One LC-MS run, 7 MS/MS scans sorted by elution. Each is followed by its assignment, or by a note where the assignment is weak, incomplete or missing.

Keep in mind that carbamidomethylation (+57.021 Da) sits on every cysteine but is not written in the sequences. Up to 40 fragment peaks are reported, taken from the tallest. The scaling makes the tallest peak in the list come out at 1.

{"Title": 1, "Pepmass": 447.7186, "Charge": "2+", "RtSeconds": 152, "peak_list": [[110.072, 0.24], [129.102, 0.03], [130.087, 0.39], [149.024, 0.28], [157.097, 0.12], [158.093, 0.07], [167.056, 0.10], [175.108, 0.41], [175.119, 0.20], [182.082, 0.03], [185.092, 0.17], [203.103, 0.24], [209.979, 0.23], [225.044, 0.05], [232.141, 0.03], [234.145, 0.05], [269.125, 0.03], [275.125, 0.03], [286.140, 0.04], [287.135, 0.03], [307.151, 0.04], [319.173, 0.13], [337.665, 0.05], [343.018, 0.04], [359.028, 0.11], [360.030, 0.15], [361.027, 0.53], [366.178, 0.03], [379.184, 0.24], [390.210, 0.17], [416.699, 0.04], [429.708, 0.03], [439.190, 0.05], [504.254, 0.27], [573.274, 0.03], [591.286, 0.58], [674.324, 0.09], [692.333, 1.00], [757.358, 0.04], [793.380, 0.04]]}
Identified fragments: 175.119 [y1], 232.141 [y2], 319.173 [y3], 390.210 [y4], 504.254 [y5], 591.286 [y6], 692.333 [y7], 793.380 [y8], 203.103 [b2], 158.093 [y1-17], 573.274 [y6-18], 674.324 [y7-18], 337.665 [y7-18^2+], 185.092 [b2-18], 286.140 [b3-18], 175.108 [a2]
Interpretation: TTTSNASGR
Assignment confidence: confident, 99%
Organism: Homo sapiens
Residues whose order the peaks leave open: none

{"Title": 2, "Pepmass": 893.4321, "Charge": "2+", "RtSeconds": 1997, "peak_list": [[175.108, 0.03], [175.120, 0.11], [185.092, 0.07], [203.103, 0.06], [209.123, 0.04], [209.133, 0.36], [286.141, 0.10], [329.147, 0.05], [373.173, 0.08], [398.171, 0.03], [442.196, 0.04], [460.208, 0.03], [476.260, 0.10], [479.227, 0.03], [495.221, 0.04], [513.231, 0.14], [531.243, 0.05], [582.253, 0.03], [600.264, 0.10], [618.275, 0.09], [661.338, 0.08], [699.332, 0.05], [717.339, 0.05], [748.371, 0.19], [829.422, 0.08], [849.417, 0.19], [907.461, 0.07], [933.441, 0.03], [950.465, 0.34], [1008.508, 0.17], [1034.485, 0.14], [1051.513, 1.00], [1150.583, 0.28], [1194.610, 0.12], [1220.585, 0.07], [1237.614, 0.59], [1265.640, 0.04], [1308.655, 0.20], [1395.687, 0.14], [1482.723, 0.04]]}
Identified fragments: 175.120 [y1], 476.260 [y4], 661.338 [y6], 748.371 [y7], 849.417 [y8], 950.465 [y9], 1051.513 [y10], 1150.583 [y11], 1237.614 [y12], 1308.655 [y13], 1395.687 [y14], 1482.723 [y15], 203.103 [b2], 933.441 [y9-17], 1034.485 [y10-17], 1220.585 [y12-17], 185.092 [b2-18], 286.141 [b3-18], 373.173 [b4-18], 460.208 [b5-18], 531.243 [b6-18], 618.275 [b7-18], 717.339 [b8-18], 175.108 [a2]
Interpretation: TTTSSASVTTTSNASGR[+0.9840]R
Assignment confidence: confident, 98%
Organism: Homo sapiens
Residues whose order the peaks leave open: N13-A14, S15-R17

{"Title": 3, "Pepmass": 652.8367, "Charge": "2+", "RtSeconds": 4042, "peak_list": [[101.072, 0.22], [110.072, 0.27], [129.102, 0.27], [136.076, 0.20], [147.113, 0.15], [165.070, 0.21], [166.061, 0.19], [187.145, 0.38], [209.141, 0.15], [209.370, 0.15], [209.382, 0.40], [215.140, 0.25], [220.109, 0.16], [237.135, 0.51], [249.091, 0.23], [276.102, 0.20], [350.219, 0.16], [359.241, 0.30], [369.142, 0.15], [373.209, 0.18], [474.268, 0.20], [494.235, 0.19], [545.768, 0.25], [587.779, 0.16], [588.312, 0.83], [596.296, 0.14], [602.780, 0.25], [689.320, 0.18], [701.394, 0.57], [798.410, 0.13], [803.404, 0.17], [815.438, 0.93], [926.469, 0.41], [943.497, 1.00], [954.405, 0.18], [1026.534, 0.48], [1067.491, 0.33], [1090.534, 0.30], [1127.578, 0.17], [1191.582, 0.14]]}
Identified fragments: 359.241 [y3], 474.268 [y4], 588.312 [y5], 701.394 [y6], 815.438 [y7], 943.497 [y8], 1090.534 [y9], 545.768 [y9^2+], 1191.582 [y10], 596.296 [y10^2+], 215.140 [b2], 798.410 [y7-17], 926.469 [y8-17], 1026.534 [y9-64], 1127.578 [y10-64], 587.779 [y10-17^2+], 187.145 [a2], 249.091 [int TM[+15.9949]], 276.102 [int M[+15.9949]Q], 101.072 [Imm-Q]
Interpretation: ITM[+15.9949]QNLNDRLA
Assignment confidence: tentative, 50%
Also possible: LTM[+15.9949]QNLNDRLA, tentative, 50%
I/L variants: identical fragment masses.

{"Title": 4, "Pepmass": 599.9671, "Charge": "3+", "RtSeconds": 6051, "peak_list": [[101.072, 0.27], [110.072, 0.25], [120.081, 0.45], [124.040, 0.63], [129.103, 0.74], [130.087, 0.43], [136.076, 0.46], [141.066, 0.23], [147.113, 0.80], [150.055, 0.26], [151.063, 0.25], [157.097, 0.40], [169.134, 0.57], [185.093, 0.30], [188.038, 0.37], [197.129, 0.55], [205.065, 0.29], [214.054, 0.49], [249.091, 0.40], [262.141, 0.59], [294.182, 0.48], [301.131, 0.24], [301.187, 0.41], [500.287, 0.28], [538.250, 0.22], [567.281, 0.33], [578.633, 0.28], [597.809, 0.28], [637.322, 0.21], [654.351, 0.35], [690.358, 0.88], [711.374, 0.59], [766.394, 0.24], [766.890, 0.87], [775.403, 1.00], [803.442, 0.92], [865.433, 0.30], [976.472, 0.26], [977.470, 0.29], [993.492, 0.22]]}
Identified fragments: 147.113 [y1], 262.141 [y2], 597.809 [y10^2+], 654.351 [y11^2+], 711.374 [y12^2+], 775.403 [y13^2+], 249.091 [b2], 129.103 [y1-18], 130.087 [y1-17], 766.394 [y13-18^2+], 766.890 [y13-17^2+], 185.093 [b2-64], 578.633 [p-64^3+], 101.072 [Imm-Q], 136.076 [Imm-Y]
Interpretation: TM[+15.9949]QNLNDRLASYLDK
Assignment confidence: fairly confident, 90%
Residues whose order the peaks leave open: T1-M2, N6-L13

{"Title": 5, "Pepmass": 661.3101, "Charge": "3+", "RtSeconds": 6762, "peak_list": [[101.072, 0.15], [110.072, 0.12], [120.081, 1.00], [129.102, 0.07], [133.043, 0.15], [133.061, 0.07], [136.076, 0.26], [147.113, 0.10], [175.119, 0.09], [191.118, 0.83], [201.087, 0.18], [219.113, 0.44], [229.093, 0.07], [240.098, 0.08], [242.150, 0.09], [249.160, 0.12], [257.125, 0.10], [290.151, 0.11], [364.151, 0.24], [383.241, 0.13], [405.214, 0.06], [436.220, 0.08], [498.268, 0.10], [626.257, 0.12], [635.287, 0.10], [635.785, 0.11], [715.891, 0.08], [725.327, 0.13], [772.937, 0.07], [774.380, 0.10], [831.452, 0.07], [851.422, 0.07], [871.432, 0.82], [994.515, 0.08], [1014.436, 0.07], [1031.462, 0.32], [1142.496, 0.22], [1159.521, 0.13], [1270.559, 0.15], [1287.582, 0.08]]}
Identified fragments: 147.113 [y1], 383.241 [y3], 498.268 [y4], 774.380 [y6], 871.432 [y7], 436.220 [y7^2+], 1031.462 [y8], 1159.521 [y9], 1287.582 [y10], 219.113 [b2], 290.151 [b3], 129.102 [y1-18], 1014.436 [y8-17], 1142.496 [y9-17], 1270.559 [y10-17], 635.287 [y10-18^2+], 635.785 [y10-17^2+], 191.118 [a2], 201.087 [int AQ[+0.9840]], 242.150 [int LQ], 257.125 [int QQ], 364.151 [int AQ[+0.9840]Y], 405.214 [int YLQ], 626.257 [int PFEDH], 725.327 [int PFEDHV], 101.072 [Imm-Q], 110.072 [Imm-H], 120.081 [Imm-F], 133.043 [Imm-C(cam)], 136.076 [Imm-Y]
Interpretation: AFAQ[+0.9840]YLQQCPFEDHVK
Assignment confidence: fairly confident, 90%
Organism: Homo sapiens
Residues whose order the peaks leave open: A1-F2, Q4-L6, F11-E12, H14-V15

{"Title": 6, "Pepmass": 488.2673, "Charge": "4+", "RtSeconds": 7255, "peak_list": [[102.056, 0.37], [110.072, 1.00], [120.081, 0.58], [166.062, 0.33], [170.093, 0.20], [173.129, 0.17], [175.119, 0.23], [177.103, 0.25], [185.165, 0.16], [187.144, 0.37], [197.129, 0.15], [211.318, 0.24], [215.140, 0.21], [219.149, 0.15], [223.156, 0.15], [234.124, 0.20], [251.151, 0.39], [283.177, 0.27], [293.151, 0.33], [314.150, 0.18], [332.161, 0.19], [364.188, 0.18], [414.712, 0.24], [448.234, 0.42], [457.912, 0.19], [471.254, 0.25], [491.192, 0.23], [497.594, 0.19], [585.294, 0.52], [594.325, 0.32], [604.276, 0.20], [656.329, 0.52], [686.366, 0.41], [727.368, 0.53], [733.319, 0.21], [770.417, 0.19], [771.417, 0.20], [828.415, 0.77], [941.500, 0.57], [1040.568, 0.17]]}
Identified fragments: 175.119 [y1], 448.234 [y3], 585.294 [y4], 293.151 [y4^2+], 656.329 [y5], 727.368 [y6], 364.188 [y6^2+], 828.415 [y7], 414.712 [y7^2+], 941.500 [y8], 471.254 [y8^2+], 1040.568 [y9], 594.325 [y10^2+], 686.366 [y12^2+], 457.912 [y12^3+], 187.144 [int TL-28], 197.129 [int TL-18], 215.140 [int TL], 223.156 [int IH-28], 251.151 [int IH], 314.150 [int PSF-18], 332.161 [int PSF], 110.072 [Imm-H], 120.081 [Imm-F]
Interpretation: GGTLIHPSFVLTAAHCLR
Assignment confidence: confident, 99%
Organism: Homo sapiens
Residues whose order the peaks leave open: G1-H6, P7-S8, C16-L17

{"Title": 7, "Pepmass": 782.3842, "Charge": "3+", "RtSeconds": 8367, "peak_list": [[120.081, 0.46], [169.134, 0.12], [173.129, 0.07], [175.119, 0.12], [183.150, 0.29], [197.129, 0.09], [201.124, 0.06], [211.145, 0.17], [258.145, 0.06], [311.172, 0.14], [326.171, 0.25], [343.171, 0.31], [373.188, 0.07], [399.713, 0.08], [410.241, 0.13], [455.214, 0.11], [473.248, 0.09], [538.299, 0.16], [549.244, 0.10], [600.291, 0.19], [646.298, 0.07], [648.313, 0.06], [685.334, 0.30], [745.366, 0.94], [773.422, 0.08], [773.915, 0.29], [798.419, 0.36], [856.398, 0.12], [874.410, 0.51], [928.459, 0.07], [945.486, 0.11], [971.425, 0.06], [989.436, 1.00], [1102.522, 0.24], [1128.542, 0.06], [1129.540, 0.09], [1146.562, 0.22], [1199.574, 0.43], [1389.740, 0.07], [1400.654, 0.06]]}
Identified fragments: 549.244 [y4], 648.313 [y5], 745.366 [y6], 373.188 [y6^2+], 874.410 [y7], 989.436 [y8], 1102.522 [y9], 1199.574 [y10], 600.291 [y10^2+], 1400.654 [y12], 197.129 [b2], 311.172 [b3], 410.241 [b4], 538.299 [b5], 685.334 [b6], 798.419 [b7], 945.486 [b8], 1146.562 [b10], 856.398 [y7-18], 971.425 [y8-18], 928.459 [b8-17], 1128.542 [b10-18], 1129.540 [b10-17], 169.134 [a2], 183.150 [int PL-28], 211.145 [int PL], 326.171 [int PLD], 455.214 [int PLDE], 120.081 [Imm-F]
Interpretation: PVNVQM[+15.9949]LFSNPLDEPVRDCV
Assignment confidence: confident, 99%
Organism: Homo sapiens
Residues whose order the peaks leave open: P1-V2, S9-N10, R17-V20

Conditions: The biological source of the sample is Homo sapiens. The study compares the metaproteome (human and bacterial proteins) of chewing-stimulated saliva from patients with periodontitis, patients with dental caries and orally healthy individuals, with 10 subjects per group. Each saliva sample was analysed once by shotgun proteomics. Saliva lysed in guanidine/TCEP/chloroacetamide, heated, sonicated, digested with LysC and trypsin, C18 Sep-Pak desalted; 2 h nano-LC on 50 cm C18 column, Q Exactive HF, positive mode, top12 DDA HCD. The sample: material: stimulated saliva; extract: LysC and trypsin digest; method: nano-LC C18 reversed phase, Q Exactive HF, top12 DDA HCD. Which fragmentation method? HCD.